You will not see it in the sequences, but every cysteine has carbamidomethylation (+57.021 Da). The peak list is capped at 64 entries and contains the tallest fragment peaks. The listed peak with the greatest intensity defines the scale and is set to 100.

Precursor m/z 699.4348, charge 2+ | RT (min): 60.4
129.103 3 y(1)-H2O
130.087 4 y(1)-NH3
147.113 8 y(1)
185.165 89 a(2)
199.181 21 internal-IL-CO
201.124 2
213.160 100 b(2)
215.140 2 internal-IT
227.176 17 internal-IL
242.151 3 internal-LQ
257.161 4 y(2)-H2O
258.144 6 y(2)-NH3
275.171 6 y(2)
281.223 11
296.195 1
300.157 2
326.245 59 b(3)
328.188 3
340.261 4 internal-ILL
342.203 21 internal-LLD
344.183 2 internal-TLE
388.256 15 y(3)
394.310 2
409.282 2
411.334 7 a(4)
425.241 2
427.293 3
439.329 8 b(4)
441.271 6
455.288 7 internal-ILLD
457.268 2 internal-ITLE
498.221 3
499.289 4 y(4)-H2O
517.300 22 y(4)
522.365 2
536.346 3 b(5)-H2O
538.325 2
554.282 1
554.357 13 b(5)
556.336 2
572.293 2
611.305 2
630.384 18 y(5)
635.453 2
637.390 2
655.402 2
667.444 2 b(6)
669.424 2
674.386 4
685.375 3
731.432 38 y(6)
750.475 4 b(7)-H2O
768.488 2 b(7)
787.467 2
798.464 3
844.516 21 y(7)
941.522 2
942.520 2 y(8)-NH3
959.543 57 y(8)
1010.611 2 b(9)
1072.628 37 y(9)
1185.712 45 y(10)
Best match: VILLDITLELQK (99%)
Formula: C65H116N14O19; Bond coverage: 10 of 11; Organism: Homo sapiens; Measured neutral mass: 1396.855 Da; Order not shown by the fragments: V1-I2

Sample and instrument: Sample: Homo sapiens. The digestion used trypsin. Fragmentation used: HCD.